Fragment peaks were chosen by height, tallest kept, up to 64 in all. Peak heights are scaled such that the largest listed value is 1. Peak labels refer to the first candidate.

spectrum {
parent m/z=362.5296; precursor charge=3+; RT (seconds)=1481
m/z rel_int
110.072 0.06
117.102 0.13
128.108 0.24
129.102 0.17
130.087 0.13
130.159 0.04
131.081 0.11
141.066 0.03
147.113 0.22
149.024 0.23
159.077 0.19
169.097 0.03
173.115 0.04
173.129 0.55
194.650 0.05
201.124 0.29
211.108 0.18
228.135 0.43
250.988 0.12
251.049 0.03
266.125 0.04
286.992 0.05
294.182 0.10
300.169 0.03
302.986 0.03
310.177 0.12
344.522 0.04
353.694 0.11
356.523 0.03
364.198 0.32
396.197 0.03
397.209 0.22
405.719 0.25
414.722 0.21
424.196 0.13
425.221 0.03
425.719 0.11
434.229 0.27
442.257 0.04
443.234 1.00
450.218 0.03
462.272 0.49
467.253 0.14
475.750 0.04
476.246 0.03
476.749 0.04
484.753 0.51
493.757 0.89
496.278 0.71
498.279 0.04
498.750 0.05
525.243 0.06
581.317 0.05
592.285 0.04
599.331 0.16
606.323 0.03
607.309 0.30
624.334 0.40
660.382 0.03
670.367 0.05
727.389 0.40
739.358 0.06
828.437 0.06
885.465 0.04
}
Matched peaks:
imm. H	110.072
y1-H2O	129.102
y1-NH3	130.087
int. TG-CO	131.081
int. TG-H2O	141.066
y1	147.113
int. TG	159.077
int. PA	169.097
a2	173.129
b2	201.124
int. GAH	266.125
y2	294.182
y5 2+	300.169
parent-H2O 3+	356.523
y7 2+	364.198
y8-H2O 2+	405.719
y8 2+	414.722
y9-H2O 2+	434.229
y9 2+	443.234
y4	462.272
y10-H2O 2+	484.753
y10 2+	493.757
y5	599.331
y6	670.367
y7	727.389
y8	828.437
y9	885.465
Peptide: VTGTGAHPAFK
Confidence in the match: 99%
Modifications: none; Elemental formula: C49H76N14O14; Protein's organism: Homo sapiens; Stretches of unproven order: P8-A9

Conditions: The analysed material came from Homo sapiens. Dissociation method: HCD.